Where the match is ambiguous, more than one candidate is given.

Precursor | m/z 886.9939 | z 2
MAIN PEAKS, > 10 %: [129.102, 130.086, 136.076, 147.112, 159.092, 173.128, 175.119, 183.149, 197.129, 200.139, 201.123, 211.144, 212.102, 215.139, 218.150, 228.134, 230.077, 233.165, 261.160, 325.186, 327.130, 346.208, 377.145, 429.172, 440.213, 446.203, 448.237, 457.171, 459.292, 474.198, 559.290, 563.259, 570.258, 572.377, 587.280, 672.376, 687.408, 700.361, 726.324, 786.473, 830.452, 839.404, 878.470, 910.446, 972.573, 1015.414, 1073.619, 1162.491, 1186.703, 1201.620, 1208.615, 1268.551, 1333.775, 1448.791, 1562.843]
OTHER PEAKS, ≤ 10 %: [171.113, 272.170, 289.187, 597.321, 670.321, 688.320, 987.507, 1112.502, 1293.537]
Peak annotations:
y1 +K 147.11
y2 +A 218.15
y3 +A 289.19
y4 +G 346.21
y5 +I 459.29
y6 +L 572.38
y7 +D 687.41
y8 +V 786.47
y10 +SV 972.57
y11 +T 1073.62
y12 +L 1186.70
y13 +F 1333.78
y14 +D 1448.79
y15 +N 1562.84
y16++ +P 830.45
b2 +LP 211.14
b3 +N 325.19
b4 +D 440.21
b5 +F 587.28
b6 +L 700.36
b9 +TSV 987.51
b11 +VD 1201.62
y1-H2O 129.10
y1-NH3 130.09
y2-H2O 200.14
y2-NH3 201.12
b5-NH3 570.26
a2 183.15
a5 559.29
precursor-NH3++ 878.47
int IG 171.11
int LT-H2O 197.13
int PN 212.10
int LT 215.14
int ND 230.08
int FL-CO 233.17
int FL 261.16
int PND 327.13
int NDF 377.15
int PNDF 474.20
Possible identities:
1) LPNDFLTSVVDLIGAAK	very high, 99%
Mods: none | Chemical formula: C81H133N19O25 | Error: +0.7 ppm | Cleavages seen: 15 of 16 | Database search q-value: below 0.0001 | From protein: Connector enhancer of kinase suppressor of ras 2 (Cnksr2, Q80YA9) | Position in protein: 120-136 | Measured neutral mass: 1771.973 Da

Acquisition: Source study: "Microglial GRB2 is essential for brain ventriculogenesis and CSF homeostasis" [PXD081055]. Biological source: Mus musculus. Whole brain lysed in RIPA, reduced, alkylated, chloroform/methanol precipitated, LysC/trypsin digested, C18 desalted; nanoLC (nanoACQUITY C18, 180 min gradient) on Q Exactive Plus, data-dependent top-20 HCD, label-free quantification. Experimental condition: material: whole brain; genotype: wild type (Grb2 fl/fl control). Digestion enzyme: trypsin. Peptides were fragmented with HCD and the spectra were recorded on Q Exactive Plus.